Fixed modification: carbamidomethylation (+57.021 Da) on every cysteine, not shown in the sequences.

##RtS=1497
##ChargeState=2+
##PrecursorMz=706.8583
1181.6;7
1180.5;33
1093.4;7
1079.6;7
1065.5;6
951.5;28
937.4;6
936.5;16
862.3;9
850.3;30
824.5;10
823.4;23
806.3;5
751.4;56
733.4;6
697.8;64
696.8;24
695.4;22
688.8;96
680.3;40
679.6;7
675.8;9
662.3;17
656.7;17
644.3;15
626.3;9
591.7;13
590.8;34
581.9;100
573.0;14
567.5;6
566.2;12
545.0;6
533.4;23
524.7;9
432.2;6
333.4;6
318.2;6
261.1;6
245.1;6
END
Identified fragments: y4 at 432.2 | y5 at 533.4 | y6 at 680.3 | y7 at 751.4 | y8 at 850.3 | y9 at 951.5 | y10 at 1079.6 | y11 at 1180.5 | y11(2+) at 590.8 | b6 at 662.3 | y2-NH3 at 245.1 | y11-H2O(2+) at 581.9 | b6-H2O at 644.3 | b8-H2O at 862.3 | precursor-H2O(2+) at 697.8 | y11 iso1 at 1181.6
Best match: MTTQTVAFTVADK
Confidence in the match: 0.99
Mods: none | Chemical formula: C61H101N15O21S | Mass error: +0.2 ppm | Intensity explained: 58% | Bonds covered: 8 of 12 | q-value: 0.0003 | Organism: Acetobacterium wieringae | Observed mass: 1411.702 Da

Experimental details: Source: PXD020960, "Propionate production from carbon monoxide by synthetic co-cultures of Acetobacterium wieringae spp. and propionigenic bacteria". The study covers Acetobacterium wieringae and Anaerotignum neopropionicum DSM 3847. The study asks how a synthetic co-culture of the carboxydotrophic acetogen Acetobacterium wieringae strain JM and the propionigenic Anaerotignum neopropionicum converts carbon monoxide into propionate. Co-cultures grown on CO with acetate were sampled for proteomics at the acetogenic phase (day 4) and at later propionigenic phases (days 11 and 15); gel lanes were cut into slices and measured separately. Sample conditions: strain: Acetobacterium wieringae strain JM + Anaerotignum neopropionicum DSM 3847; material: cell pellet; treatment: carbon monoxide with 20 mM acetate; medium: basal medium with 1 mM formate, 0.1 g/L yeast extract, 20 mM acetate, CO/N2/CO2 (50:30:20) headspace; time: day 4; extract: SDS lysate, in-gel trypsin digest; fraction: gel slice 1. Proteins were digested with trypsin. Acquisition details: instrument LTQ Orbitrap, fragmentation CID. MS2 resolution: low (0.5 m/z tolerance).